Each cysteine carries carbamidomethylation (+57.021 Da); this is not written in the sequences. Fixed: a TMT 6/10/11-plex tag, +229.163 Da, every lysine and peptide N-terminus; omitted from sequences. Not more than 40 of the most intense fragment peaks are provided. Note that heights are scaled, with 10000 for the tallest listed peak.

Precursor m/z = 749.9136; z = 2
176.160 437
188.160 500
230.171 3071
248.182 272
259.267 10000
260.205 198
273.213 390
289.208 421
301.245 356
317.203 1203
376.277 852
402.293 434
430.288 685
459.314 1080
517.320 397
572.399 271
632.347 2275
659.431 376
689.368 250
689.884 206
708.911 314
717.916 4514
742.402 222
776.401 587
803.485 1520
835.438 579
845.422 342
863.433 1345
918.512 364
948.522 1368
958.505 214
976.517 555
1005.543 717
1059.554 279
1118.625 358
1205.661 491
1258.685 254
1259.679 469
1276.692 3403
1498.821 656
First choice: SLSDGSSIM[Oxidation]K
Estimated probability: 0.99
Mass error: +0.8 ppm
Intensity explained: 59%
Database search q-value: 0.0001
Protein: Uncharacterized N-acetyltransferase CgeE (cgeE, P42093)
Location: 123-132
Organism: Bacillus subtilis
Neutral mass: 1497.813 Da
Order not fixed by the main ion series: none
Identified fragments:
- 230.171: intact tag
- 289.208: a1
- 317.203: b1
- 376.277: y1
- 402.293: a2
- 430.288: b2
- 459.314: y2-CH4SO
- 517.320: b3
- 572.399: y3-CH4SO
- 632.347: b4
- 659.431: y4-CH4SO
- 689.368: b5
- 717.916: precursor-CH4SO 2+
- 776.401: b6
- 803.485: y6-CH4SO
- 835.438: a7
- 845.422: b7-H2O
- 863.433: b7
- 918.512: y7-CH4SO
- 948.522: a8
- 958.505: b8-H2O
- 976.517: b8
- 1005.543: y8-CH4SO
- 1059.554: b9-CH4SO
- 1118.625: y9-CH4SO
- 1498.821: precursor

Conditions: The sample derives from Bacillus subtilis PY79. Sample details: strain: PY79; material: mature spores; extract: high pH reversed-phase peptide fraction; fraction: 4. Proteins were subjected to digestion with trypsin. The instrument used was Orbitrap Fusion.